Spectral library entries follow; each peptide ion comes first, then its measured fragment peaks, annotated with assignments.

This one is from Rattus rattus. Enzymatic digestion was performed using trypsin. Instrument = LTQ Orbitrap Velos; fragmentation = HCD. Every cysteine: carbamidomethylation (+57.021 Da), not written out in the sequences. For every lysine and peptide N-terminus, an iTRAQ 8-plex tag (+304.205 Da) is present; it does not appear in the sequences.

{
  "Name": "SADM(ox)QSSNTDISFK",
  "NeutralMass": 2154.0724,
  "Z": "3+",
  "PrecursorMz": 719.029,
  "ms2": [[101.071, 9, "imm(Q)"], [110.071, 8], [139.086, 5], [141.094, 12], [143.101, 12], [145.108, 13], [147.109, 10], [159.104, 5], [171.076, 8], [175.119, 7], [181.061, 5], [198.087, 9], [199.072, 13], [201.124, 12], [201.184, 45], [202.082, 8], [203.184, 24], [205.190, 12], [207.113, 9], [214.101, 11], [215.121, 7], [216.098, 18], [217.082, 5], [219.194, 28], [221.194, 16], [223.201, 5], [233.131, 5], [242.096, 20], [263.070, 7], [268.093, 6], [305.210, 13, "cleaved tag"], [313.114, 6], [314.098, 6], [330.683, 11], [331.177, 5], [339.688, 15], [354.168, 6], [363.174, 7], [371.689, 5], [374.231, 18], [386.200, 7], [392.241, 29, "b1"], [395.204, 10], [429.090, 5], [435.283, 5, "a2"], [444.538, 13], [444.872, 35], [445.120, 33], [445.268, 9, "b2-18"], [451.316, 50, "y1"], [463.279, 20, "b2"], [480.307, 6], [534.278, 5], [560.294, 6, "b3-18"], [578.306, 100, "b3"], [598.383, 23, "y2"], [661.344, 19, "b4-64"], [678.371, 6], [685.417, 34, "y3"], [725.342, 23, "b4"], [789.401, 14, "b5-64"], [798.506, 7, "y4"], [853.400, 13, "b5"], [858.427, 5]]
}
Conf.: near certain

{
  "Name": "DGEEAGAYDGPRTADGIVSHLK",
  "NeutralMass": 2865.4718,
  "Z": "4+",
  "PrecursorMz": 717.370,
  "ms2": [[102.055, 6, "imm(E)"], [110.071, 93, "imm(H)"], [136.076, 10, "imm(Y)"], [139.087, 7], [141.094, 11], [143.101, 12], [145.108, 13], [147.109, 10], [159.104, 6], [161.111, 7], [163.111, 6], [169.133, 8], [175.119, 9], [197.104, 9, "int(SH-28)"], [201.184, 44], [203.184, 22], [205.190, 9], [219.194, 31], [221.194, 15], [223.155, 6, "int(HL-28)"], [223.200, 9], [225.098, 18, "int(SH)"], [251.151, 8, "int(HL)"], [305.209, 13, "cleaved tag"], [338.181, 6, "int(SHL)"], [351.232, 33, "y3^2+"], [394.749, 15, "y4^2+"], [420.237, 41, "b1"], [434.252, 11], [445.120, 19], [451.316, 100, "y1"], [552.326, 7, "y13^3+"], [552.656, 11, "y13^3+ iso1"], [562.348, 8], [564.399, 65, "y2"], [579.377, 7], [598.294, 13, "int(PRTADG)"], [606.299, 12, "b3"], [618.871, 23], [655.318, 10], [685.899, 60], [701.458, 12, "y3"], [735.344, 18, "b4"], [741.419, 6], [768.401, 11], [782.960, 6], [788.492, 16, "y4"], [806.384, 8, "b5"], [827.979, 6, "y13^2+"], [856.420, 6], [861.464, 9], [863.401, 9, "b6"], [905.414, 27, "b15^2+"], [933.922, 55, "b16^2+"], [936.486, 9], [954.498, 9], [976.467, 25], [990.465, 33, "b17^2+"], [996.545, 6], [1040.002, 14, "b18^2+"], [1066.590, 13], [1074.509, 21, "b19-18^2+"], [1083.516, 13, "b19^2+"], [1212.527, 28, "b9"]]
}
Conf.: near certain

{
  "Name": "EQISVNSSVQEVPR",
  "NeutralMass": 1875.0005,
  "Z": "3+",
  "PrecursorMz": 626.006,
  "ms2": [[101.071, 14, "imm(Q)"], [129.066, 5], [140.081, 6], [141.095, 6], [143.101, 5], [145.108, 4], [147.109, 5], [153.108, 10], [158.092, 7, "y1-17"], [159.113, 21, "int(SV-28)"], [175.119, 26, "y1"], [187.108, 7, "int(SV)"], [197.128, 6, "int(VP)"], [201.124, 4, "int(IS)"], [201.184, 11], [202.082, 10, "int(NS)"], [203.184, 5], [219.194, 8], [221.194, 4], [228.134, 8, "int(VQ)"], [230.113, 4, "int(QE-28)"], [240.098, 9, "int(QE-18)"], [241.082, 6], [253.093, 7], [255.145, 32, "y2-17"], [256.131, 6], [258.108, 19, "int(QE)"], [271.104, 6], [272.172, 48, "y2"], [281.659, 5], [294.144, 5], [305.210, 6, "cleaved tag"], [305.669, 5, "y5-18^2+"], [311.170, 5], [339.167, 6, "int(VQE-18)"], [357.177, 12, "int(VQE)"], [370.171, 4], [371.240, 24, "y3"], [372.711, 6], [406.259, 5, "a1"], [434.253, 91, "b1"], [445.120, 21], [451.278, 9], [500.284, 15, "y4"], [534.316, 16, "a2"], [544.302, 5, "b2-18"], [562.311, 100, "b2"], [610.329, 5, "y5-18"], [611.317, 7, "y5-17"], [628.341, 28, "y5"], [647.400, 10, "a3"], [675.395, 26, "b3"], [727.407, 14, "y6"], [744.416, 31, "b4-18"], [762.428, 19, "b4"], [814.437, 11, "y7"], [843.485, 7, "b5-18"], [861.495, 8, "b5"], [901.475, 12, "y8"], [975.539, 5, "b6"], [997.500, 5, "y9-18"], [998.500, 7, "y9-17"], [1015.516, 14, "y9"], [1131.596, 6, "b8-18"]]
}
Conf.: near certain